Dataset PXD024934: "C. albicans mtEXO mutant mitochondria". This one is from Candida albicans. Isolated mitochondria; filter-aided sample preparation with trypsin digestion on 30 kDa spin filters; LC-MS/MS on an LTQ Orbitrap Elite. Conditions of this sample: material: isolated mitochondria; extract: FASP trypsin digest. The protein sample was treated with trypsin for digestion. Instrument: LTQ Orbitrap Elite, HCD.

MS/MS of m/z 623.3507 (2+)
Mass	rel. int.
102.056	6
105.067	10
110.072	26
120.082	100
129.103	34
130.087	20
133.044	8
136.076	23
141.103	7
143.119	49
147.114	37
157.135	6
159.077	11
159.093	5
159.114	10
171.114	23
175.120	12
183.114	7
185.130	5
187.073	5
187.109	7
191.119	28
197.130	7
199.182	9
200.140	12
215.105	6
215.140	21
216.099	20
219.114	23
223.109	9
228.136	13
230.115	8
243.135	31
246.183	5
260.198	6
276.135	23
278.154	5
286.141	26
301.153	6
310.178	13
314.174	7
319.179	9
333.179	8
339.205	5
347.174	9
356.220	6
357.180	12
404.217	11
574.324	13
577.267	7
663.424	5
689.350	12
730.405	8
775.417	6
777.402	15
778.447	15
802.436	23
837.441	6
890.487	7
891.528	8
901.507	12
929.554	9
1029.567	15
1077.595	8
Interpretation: LELIATEIESK
Conf.: 0.90
Mods: none; Elemental formula: C55H96N12O20; Calculated monoisotopic mass: 1244.6864 Da; Error: +0.4 ppm; From protein: Very-long-chain 3-oxoacyl-CoA reductase (CAALFM_CR06070WA, Q59V93); Taxon: Candida albicans; Neutral mass: 1244.687 Da; Residues whose order the peaks leave open: L1-E2, A5-S10
Fragment matches:
- y_1, 147.114
- y_1-H2O, 129.103
- b_2, 243.135
- a_2, 215.140
- y_1-NH3, 130.087
- y_7, 777.402
- y_8, 890.487
- b_3, 356.220
- imm(E), 102.056
Likely interfering peptide: FAGAVLDGLAGEK (2+), giving b_2 219.114, b_3 276.135, y_3 333.179, b_4 347.174, y_4 404.217, y_6 574.324, y_7 689.350, y_8 802.436, y_9 901.507, y_11 1029.567